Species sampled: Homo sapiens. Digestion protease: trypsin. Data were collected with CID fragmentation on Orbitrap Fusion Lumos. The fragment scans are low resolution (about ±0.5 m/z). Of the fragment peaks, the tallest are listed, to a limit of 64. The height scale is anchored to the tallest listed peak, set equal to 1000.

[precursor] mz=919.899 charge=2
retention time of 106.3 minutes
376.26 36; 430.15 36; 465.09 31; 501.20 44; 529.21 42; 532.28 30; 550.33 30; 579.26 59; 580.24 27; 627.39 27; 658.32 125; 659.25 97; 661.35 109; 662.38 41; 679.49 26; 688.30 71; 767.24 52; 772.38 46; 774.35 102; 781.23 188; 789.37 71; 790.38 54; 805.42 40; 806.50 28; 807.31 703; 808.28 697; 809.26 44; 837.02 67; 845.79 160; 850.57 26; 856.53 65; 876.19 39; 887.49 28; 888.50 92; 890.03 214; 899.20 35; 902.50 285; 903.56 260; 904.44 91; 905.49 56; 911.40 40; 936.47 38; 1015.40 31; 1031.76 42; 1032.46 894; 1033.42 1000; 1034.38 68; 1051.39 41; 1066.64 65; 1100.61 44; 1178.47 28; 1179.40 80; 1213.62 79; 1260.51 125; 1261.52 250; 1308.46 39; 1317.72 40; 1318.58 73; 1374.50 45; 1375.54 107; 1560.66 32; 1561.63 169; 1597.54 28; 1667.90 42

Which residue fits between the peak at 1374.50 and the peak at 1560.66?
The residue matching the gap of 186.16 is tryptophan (W), residue mass 186.08.

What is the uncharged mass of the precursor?
First m/z − 1.00728, then × 2: 1837.783 Da.

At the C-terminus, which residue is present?
Methionine, M.

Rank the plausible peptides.
[+229.1629]-NTSEQDQPMGGWEM
Reliability: 99%
Other contenders: none found

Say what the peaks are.
y3 465.09, y5 579.26, y7 807.31, y10 1178.47, b3 532.28, b4 661.35, b6 904.44, b7 1032.46, b9 1260.51, b10 1317.72, b11 1374.50, b12 1560.66, y9-NH3 1033.42, b5-NH3 772.38, b6-NH3 887.49, b7-NH3 1015.40, y5 iso1 580.24, b4 iso1 662.38, b6 iso1 905.49, y9-NH3 iso1 1034.38

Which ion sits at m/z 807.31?
What appears at m/z 807.31 is y7, namely the last 7 residues (PMGGWEM), charge 1+.